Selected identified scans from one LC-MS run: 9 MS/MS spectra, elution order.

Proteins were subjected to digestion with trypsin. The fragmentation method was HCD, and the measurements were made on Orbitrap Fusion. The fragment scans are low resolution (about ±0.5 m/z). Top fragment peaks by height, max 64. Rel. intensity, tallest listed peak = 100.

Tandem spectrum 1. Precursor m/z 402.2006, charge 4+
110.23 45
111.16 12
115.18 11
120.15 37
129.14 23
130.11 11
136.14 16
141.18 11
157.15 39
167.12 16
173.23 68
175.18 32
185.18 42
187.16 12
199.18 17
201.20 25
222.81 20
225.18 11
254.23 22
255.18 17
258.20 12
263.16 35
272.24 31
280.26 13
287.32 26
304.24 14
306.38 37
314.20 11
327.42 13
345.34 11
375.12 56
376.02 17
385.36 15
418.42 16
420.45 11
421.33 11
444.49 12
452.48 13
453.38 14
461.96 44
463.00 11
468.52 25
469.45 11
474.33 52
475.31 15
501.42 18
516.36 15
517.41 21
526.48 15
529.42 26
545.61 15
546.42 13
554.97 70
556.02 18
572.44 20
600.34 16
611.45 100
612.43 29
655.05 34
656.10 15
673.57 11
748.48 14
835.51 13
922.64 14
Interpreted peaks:
- y1 +R, 175.18
- y2 +P, 272.24
- y3 +C, 375.12
- y4 +V, 474.33
- y5²⁺ +H, 306.38
- y6 +H, 748.48
- y7 +S, 835.51
- y7²⁺, 418.42
- y8 +S, 922.64
- y8²⁺, 461.96
- y9²⁺ +E, 526.48
- y10²⁺ +G, 554.97
- y12²⁺ +SL, 655.05
- b2 +LS, 201.20
- b4 +PS, 385.36
- y1-H2O, 157.15
- y2-H2O, 254.23
- b3-H2O, 280.26
- a2, 173.23
- y5 or y11²⁺, 611.45
- imm(H), 110.23
- y3+i, 376.02
- y4+i, 475.31
Proposed sequence: LSPSLGESSHHVCPR - 0.90

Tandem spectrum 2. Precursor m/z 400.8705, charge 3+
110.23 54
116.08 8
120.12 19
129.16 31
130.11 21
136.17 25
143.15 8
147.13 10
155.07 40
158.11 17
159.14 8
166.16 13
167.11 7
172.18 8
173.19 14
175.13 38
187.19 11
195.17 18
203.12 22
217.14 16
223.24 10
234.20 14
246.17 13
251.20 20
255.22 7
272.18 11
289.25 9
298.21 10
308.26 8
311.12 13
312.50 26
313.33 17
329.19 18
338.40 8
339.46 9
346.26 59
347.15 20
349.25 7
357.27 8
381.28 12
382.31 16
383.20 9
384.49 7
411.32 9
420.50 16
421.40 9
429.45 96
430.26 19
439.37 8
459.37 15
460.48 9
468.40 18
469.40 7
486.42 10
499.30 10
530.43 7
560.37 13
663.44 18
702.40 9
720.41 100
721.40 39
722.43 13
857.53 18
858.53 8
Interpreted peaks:
- y1 +R, 175.13
- y2 +N, 289.25
- y3 +G, 346.26
- y4 +I, 459.37
- y5 +T, 560.37
- y6 +C, 663.44
- y7 +G, 720.41
- y8 +H, 857.53
- y8²⁺, 429.45
- b2²⁺ +VM, 116.08
- y3-NH3, 329.19
- a2, 203.12
- imm(H), 110.23
- y7+i, 721.40
- y8+i, 858.53
Proposed sequence: VMLHGCTIGNR - 0.90

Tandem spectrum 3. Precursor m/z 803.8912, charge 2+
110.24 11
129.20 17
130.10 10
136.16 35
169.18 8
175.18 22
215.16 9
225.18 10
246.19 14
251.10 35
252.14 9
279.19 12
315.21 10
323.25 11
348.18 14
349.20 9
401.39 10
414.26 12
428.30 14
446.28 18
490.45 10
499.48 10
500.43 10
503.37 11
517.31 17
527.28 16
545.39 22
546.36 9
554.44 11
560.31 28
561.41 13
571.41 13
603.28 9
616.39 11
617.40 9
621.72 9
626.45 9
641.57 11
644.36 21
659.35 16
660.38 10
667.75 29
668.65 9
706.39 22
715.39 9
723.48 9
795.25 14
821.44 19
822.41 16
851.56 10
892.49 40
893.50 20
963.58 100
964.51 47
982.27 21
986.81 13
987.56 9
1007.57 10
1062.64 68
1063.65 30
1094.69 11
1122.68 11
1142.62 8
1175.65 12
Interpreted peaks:
- y1 +R, 175.18
- y4 +TVD, 490.45
- y6 +SE, 706.39
- y7 +D, 821.44
- y8 +A, 892.49
- y9 +A, 963.58
- y10 +V, 1062.64
- y11 +L, 1175.65
- b6, 545.39
- b7 +V, 644.36
- b8 +A, 715.39
- b5-H2O, 414.26
- b6-H2O, 527.28
- b7-H2O, 626.45
- a2, 129.20
- a6, 517.31
- a7, 616.39
- p-H2O²⁺, 795.25
- b6+i, 546.36
- y8+i, 893.50
- y9+i, 964.51
- y10+i, 1063.65
Proposed sequence: VGACTLVAADSETVDR - 0.90

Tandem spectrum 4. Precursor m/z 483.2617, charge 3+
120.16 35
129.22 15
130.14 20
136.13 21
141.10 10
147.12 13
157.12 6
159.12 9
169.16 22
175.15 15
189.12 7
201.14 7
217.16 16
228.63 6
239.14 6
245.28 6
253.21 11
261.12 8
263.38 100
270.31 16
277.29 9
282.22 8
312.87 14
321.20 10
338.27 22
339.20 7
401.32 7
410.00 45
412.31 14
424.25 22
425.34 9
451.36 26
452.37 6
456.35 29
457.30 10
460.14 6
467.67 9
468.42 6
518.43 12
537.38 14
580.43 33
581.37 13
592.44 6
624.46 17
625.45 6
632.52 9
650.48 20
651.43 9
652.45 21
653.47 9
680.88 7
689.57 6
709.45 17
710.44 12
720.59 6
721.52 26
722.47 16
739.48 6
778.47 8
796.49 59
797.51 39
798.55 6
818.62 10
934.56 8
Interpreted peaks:
- y1 +R, 175.15
- y2 +Y, 338.27
- y3 +I, 451.36
- y4 +E, 580.43
- y5 +E, 709.45
- y6 +S, 796.49
- b2 +LR, 270.31
- b3 +W, 456.35
- b3²⁺, 228.63
- b4²⁺ +P, 277.29
- b5 +V, 652.45
- b6 +S, 739.48
- y1-H2O, 157.12
- y2-NH3, 321.20
- y6-H2O, 778.47
- b2-NH3, 253.21
- b6-H2O, 721.52
- imm(Y), 136.13
- imm(W), 159.12
- y3+i, 452.37
- b3+i, 457.30
- y4+i, 581.37
- b5+i, 653.47
- y6+i, 797.51
Proposed sequence: LRWPVSEEIYR - 0.99

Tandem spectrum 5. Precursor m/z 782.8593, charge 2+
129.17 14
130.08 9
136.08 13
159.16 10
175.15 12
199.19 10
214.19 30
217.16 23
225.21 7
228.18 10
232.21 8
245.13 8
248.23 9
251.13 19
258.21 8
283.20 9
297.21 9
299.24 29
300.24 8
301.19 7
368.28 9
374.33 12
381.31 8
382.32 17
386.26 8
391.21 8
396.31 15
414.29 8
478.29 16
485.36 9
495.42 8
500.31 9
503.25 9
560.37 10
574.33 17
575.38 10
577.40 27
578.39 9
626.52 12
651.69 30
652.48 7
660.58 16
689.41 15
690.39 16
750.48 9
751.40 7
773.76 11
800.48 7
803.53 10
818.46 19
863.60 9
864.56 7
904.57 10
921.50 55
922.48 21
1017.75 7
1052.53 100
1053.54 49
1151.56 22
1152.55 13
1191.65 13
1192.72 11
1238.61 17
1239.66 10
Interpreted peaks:
- y1 +R, 175.15
- y2 +G, 232.21
- y4 +AA, 374.33
- y5 +E, 503.25
- y6 +A, 574.33
- y7 +D, 689.41
- y8 +E, 818.46
- y9 +C, 921.50
- y10 +M, 1052.53
- y11 +V, 1151.56
- y12 +S, 1238.61
- b3 +VGG, 214.19
- b5 +LS, 414.29
- b12, 1191.65
- y8-H2O, 800.48
- b5-H2O, 396.31
- b6-H2O, 495.42
- a2, 129.17
- a4, 299.24
- a5, 386.26
- a6 or y5-H2O, 485.36
- y9+i, 922.48
- y10+i, 1053.54
- y11+i, 1152.55
- b12+i, 1192.72
- y12+i, 1239.66
Proposed sequence: VGGLSVMCEDAEAAGR - 0.90

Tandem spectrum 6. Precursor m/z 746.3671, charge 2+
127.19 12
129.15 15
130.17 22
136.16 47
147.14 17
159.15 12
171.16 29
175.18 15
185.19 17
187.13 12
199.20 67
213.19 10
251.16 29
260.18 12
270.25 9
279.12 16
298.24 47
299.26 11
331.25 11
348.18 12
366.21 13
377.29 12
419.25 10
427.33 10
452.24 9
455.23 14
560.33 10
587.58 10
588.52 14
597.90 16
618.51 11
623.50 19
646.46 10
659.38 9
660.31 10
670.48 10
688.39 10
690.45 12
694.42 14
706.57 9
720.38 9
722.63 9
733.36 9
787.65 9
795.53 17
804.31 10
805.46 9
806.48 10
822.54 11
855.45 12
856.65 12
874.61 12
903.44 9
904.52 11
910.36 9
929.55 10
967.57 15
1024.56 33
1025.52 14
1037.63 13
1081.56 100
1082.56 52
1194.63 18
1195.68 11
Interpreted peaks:
- y1 +R, 175.18
- y3 +CV, 377.29
- y5 +MD, 623.50
- y6 +A, 694.42
- y7 +T, 795.53
- y8 +D, 910.36
- y9 +G, 967.57
- y10 +G, 1024.56
- y11 +G, 1081.56
- y12 +L, 1194.63
- y12²⁺, 597.90
- b2 +VV, 199.20
- b3 +V, 298.24
- a2, 171.16
- a3, 270.25
- y10+i, 1025.52
- y11+i, 1082.56
- y12+i, 1195.68
Proposed sequence: VVVLGGGDTAMDCVR - 0.90

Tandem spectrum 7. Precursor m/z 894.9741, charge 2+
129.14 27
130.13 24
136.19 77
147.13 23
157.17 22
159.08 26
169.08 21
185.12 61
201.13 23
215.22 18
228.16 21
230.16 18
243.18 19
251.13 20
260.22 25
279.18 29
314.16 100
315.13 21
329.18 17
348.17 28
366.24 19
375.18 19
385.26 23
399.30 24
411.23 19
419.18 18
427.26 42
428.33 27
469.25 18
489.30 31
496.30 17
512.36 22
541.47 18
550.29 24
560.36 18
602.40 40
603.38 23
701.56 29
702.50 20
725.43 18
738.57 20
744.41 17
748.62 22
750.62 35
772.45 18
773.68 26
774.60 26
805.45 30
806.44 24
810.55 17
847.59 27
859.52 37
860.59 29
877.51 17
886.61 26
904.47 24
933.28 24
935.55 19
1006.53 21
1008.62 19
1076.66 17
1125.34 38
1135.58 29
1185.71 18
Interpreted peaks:
- y1 +K, 147.13
- y2 +L, 260.22
- y3 +D, 375.18
- y4 +N, 489.30
- y5 +L, 602.40
- y6 +V, 701.56
- y7 +A, 772.45
- y8 +S, 859.52
- y9 +M(ox), 1006.53
- y13²⁺, 738.57
- b2 +LA, 185.12
- b3 +E, 314.16
- b4 +I, 427.26
- y1-H2O, 129.14
- y2-NH3, 243.18
- a2, 157.17
- a4, 399.30
- a5, 512.36
Proposed sequence: LAEILDQM(ox)SAVLNDLK - 0.99

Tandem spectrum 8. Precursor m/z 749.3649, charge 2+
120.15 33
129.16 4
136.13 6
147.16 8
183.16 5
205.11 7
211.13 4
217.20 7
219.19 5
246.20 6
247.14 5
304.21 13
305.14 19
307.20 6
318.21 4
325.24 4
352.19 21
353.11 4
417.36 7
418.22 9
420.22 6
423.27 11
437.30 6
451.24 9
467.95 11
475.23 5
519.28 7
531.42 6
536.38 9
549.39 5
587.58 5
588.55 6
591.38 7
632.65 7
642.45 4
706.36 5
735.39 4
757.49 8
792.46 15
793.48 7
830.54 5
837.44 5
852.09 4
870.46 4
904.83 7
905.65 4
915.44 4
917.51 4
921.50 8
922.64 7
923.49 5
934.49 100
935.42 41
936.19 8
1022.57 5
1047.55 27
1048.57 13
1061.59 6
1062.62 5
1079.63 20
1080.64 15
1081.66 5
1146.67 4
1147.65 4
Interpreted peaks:
- y2 +AR, 246.20
- y5 +ECL, 591.38
- y6 +D, 706.36
- y7 +M, 837.44
- y8 +P, 934.49
- y8²⁺, 467.95
- y9 +L, 1047.55
- y10 +V, 1146.67
- b2 +FG, 205.11
- b3 +F, 352.19
- b4 +V, 451.24
- b7 +LPM, 792.46
- y8-NH3, 917.51
- a4, 423.27
- a5, 536.38
- b3+i, 353.11
- b7+i, 793.48
- y8+i, 935.42
- y9+i, 1048.57
Proposed sequence: FGFVLPMDECLAR - 0.90

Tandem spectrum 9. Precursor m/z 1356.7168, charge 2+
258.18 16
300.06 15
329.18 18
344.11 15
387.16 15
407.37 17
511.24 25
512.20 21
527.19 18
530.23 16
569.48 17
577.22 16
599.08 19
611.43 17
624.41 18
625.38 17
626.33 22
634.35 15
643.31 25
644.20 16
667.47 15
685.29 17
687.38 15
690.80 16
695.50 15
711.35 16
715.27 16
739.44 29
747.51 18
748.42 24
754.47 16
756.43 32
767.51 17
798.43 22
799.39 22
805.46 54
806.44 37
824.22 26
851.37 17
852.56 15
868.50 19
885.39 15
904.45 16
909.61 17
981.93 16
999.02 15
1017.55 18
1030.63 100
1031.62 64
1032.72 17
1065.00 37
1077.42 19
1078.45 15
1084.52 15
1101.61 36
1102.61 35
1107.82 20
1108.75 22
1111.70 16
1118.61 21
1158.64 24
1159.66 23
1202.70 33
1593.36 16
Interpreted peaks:
- y3 +LFK, 407.37
- y5 +NI, 634.35
- y6 +L, 747.51
- y9 +PAD, 1030.63
- y10 +A, 1101.61
- y11 +T, 1202.70
- b6, 685.29
- b7 +I, 798.43
- b6-H2O, 667.47
- y9+i, 1031.62
Proposed sequence: GQLEQEILDNAWLTAPADLNILFK - 0.90